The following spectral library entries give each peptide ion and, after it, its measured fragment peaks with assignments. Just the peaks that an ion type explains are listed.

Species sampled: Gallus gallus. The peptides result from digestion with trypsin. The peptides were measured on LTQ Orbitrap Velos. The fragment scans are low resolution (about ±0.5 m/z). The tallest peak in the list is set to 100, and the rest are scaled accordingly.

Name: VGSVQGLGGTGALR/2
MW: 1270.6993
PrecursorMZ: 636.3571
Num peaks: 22
226.1 6 b3-H2O
315.3 5 a4
325.2 9 b4-H2O
416.4 13 y4
453.4 6 b5-H2O
456.4 9 y10-H2O++
465.5 8 y10++
471.3 5 b5
517.3 10 y5
549.5 13 y12-H2O++
574.4 31 y6
575.4 9 y6 13C
680.5 6 b8-H2O
744.5 24 y8
745.6 12 y8 13C
783.5 8 y9-H2O
801.6 100 y9
802.6 45 y9 13C
911.7 5 y10-H2O
912.6 6 y10-NH3
929.6 51 y10
930.6 23 y10 13C
Posterior probability: 0.99

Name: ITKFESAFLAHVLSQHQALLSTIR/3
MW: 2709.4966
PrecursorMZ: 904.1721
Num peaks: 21
490.4 8 b4
733.8 10 y13++
773.6 15 y7
790.4 10 y21+++
801.9 14 y14++
833.3 72 y22+++
837.8 35 y15++
866.8 34 y23+++
967.9 26 y17++
969.9 16 b17++
1003.4 29 y18++
1038.8 18 y9
1046.9 43 y19++
1102.3 14 y20-H2O++
1111.4 59 y20++
1184.9 100 y21++
1249.0 23 y22++
1253.8 14 y11
1254.8 10 y11 13C
1366.9 10 y12
1367.8 9 y12 13C
Posterior probability: 0.99

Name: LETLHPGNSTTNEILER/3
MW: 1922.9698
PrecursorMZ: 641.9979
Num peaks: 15
417.3 14 y3
457.3 5 b4
530.3 21 y4
567.6 9 b11-H2O++
594.4 10 b5
659.5 10 y5
666.0 26 y12++
698.1 16 b13++
734.6 11 y13++
773.5 20 y6
774.6 6 y6 13C
791.0 6 y14++
841.7 100 y15++
874.6 13 y7
906.2 12 y16++
Posterior probability: 0.99